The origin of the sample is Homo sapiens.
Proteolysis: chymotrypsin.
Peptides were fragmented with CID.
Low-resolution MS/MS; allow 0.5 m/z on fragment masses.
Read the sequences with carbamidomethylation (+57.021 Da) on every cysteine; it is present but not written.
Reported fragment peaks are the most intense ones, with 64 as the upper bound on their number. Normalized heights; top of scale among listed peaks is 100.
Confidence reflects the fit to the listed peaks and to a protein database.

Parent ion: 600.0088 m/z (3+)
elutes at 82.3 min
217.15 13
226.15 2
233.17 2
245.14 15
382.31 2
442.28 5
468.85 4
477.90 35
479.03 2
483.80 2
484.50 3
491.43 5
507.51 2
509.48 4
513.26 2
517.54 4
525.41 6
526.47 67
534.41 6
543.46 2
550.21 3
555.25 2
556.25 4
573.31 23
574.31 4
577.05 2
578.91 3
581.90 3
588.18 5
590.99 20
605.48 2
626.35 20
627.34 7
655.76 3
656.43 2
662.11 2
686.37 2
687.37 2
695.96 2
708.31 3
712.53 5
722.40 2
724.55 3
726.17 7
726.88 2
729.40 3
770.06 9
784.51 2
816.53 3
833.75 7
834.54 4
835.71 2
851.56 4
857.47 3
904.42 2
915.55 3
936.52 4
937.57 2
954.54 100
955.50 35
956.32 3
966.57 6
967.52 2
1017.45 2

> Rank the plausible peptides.
KM[Oxidation]KGPEPVVSQIIDKL (very strong)

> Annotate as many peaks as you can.
- y4²⁺, 245.14
- b8²⁺, 442.28
- b10-H2O²⁺, 526.47
- b6, 687.37
- y6, 729.40
- b14²⁺, 770.06
- b7, 784.51
- y7, 816.53
- y8, 915.55